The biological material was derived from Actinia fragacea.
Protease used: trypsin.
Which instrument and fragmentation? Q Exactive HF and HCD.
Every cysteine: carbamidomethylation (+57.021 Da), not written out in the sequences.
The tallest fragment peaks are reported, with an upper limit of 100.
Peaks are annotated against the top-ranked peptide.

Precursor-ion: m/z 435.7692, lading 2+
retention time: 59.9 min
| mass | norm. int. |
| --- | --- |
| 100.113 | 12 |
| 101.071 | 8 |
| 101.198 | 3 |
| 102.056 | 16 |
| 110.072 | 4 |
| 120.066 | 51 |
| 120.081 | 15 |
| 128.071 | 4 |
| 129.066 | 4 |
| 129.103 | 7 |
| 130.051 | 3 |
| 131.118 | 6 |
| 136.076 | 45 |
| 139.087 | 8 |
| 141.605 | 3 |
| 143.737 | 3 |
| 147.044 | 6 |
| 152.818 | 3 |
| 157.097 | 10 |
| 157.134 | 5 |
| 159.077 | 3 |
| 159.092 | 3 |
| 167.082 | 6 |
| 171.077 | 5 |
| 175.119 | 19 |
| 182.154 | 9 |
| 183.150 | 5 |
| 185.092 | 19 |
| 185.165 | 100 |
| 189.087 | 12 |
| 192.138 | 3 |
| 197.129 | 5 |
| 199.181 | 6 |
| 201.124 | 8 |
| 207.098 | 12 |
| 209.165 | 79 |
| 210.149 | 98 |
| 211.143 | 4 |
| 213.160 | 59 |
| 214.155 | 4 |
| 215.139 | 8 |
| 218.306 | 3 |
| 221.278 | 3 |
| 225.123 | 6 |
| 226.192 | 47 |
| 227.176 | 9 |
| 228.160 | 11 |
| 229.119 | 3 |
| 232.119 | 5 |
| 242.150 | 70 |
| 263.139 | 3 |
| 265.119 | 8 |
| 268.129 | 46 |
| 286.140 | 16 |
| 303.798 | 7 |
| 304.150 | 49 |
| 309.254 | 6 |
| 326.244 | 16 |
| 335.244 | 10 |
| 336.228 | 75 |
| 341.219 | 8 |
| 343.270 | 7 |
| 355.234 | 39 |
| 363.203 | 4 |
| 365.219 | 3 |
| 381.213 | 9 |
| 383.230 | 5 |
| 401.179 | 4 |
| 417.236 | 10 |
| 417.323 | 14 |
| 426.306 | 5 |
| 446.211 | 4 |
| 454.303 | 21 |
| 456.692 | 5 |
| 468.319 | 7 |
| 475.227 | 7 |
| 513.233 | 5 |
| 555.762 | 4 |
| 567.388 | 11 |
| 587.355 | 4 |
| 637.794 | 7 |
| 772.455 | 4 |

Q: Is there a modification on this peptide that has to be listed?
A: No, nothing to report.

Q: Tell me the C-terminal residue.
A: Residue: threonine (T).

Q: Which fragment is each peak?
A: Imm-Q 101.07; y1-H2O 102.06; y1 120.07; a2 185.17; y2-H2O 189.09; y2 207.10; b2 213.16; y3-H2O 286.14; y3 304.15; b3 326.24; internal-ILQ 355.23; y4 417.24; a4 426.31; b4 454.30; internal-ILQL 468.32; b5 567.39

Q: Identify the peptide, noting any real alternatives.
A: VILQLPST 99%